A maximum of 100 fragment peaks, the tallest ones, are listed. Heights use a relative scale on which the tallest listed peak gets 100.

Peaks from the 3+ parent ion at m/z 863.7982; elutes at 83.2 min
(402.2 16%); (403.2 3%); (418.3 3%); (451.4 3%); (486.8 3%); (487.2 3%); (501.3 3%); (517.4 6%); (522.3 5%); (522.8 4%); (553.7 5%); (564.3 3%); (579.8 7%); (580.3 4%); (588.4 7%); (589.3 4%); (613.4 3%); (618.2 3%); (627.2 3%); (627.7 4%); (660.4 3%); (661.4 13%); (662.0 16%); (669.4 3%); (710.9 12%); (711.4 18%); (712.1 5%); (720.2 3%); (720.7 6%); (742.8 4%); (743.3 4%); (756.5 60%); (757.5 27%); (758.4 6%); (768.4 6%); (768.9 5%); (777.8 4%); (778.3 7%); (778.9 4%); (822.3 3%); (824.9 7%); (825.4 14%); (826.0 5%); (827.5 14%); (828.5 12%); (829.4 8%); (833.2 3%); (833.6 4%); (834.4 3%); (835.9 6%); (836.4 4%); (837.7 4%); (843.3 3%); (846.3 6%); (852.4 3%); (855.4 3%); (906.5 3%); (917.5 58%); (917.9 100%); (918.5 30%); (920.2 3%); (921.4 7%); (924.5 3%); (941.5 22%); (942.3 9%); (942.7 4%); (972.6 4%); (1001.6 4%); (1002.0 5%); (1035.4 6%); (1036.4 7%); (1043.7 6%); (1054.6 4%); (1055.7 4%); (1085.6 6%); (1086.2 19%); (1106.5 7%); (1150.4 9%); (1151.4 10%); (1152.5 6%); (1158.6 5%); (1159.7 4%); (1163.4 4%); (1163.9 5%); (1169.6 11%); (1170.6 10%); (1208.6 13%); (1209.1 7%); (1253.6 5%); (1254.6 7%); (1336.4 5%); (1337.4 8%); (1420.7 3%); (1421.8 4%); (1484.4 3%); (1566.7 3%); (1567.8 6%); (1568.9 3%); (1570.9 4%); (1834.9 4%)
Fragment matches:
402.2: y3
403.2: y3 13C
418.3: b1
501.3: y4
517.4: b2
588.4: y5
661.4: b10^2+
710.9: b11^2+
756.5: y7
757.5: y7 13C
825.4: b13^2+
827.5: y8
917.9: b15^2+
924.5: y9-NH3
941.5: y9
942.3: y9 13C
972.6: b7
1001.6: b17^2+
1043.7: b8
1054.6: y10
1151.4: b20^2+
1158.6: b9
1159.7: b9 13C
1169.6: y11
1170.6: y11 13C
1208.6: b21^2+
1420.7: b11
Candidate: (tmtpro)-LVTGPEAADYVDINAPASVNIR (99%)
PTMs: a TMTpro tag on the N-terminus; Calculated monoisotopic mass: 2588.3771 Da; Precursor mass error: -1.7 ppm; Share of listed intensity explained: 45%; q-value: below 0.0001; Protein match: Fructose-1,6-bisphosphatase (KY5_5173c, A0A291QEP9); Protein's organism: Streptomyces formicae; Order not shown by the fragments: T3-A7, P16-A17

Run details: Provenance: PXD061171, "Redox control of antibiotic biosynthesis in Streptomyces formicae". Taxon: Streptomyces formicae. The sample: material: whole-cell biomass; medium: SFM agar; time: 5 days growth. The protein sample was treated with trypsin for digestion. Fragmentation was carried out by CID, with Orbitrap Eclipse as the instrument. Expect fragment mass errors of up to 0.5 m/z.